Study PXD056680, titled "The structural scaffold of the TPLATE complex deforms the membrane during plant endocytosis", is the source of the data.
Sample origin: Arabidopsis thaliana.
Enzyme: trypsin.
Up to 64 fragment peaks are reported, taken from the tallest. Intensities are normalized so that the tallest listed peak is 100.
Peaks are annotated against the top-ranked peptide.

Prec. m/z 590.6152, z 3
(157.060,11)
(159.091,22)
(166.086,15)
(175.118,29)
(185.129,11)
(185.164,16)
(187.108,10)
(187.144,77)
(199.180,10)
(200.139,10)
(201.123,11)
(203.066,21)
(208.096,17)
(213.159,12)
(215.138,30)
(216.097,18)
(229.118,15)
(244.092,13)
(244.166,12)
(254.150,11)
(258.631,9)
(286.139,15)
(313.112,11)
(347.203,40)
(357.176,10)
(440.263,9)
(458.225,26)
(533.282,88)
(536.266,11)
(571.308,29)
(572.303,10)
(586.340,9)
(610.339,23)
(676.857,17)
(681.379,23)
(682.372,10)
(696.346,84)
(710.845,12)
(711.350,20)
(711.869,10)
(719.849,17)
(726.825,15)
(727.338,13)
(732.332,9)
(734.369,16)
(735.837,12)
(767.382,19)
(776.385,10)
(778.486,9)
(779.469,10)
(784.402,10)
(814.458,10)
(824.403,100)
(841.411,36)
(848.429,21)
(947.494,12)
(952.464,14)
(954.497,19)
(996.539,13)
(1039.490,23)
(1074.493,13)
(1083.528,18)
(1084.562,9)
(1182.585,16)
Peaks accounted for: y1 = 175.12 | y3 = 347.20 | y4 = 533.28 | y5 = 696.35 | y6 = 767.38 | y7 = 824.40 | y8 = 952.46 | y9 = 1039.49 | b2 = 215.14 | b4 = 458.23 | b5 = 571.31 | b10 = 1074.49 | y4-NH3++ = 258.63 | a2 = 187.14 | internal SQ = 216.10 | internal EN = 244.09 | internal IEN = 357.18 | immonium W = 159.09
Sequences that fit:
1. TIENIC[Carbamidomethyl]SQGAYWATR 0.99
Mods: carbamidomethylation on C6
Theoretical neutral mass: 1768.8203 Da
Precursor error: +2.0 ppm
Precursor neutral mass: 1768.824 Da
Order not shown by the fragments: T1-I2, E3-N4, A13-T14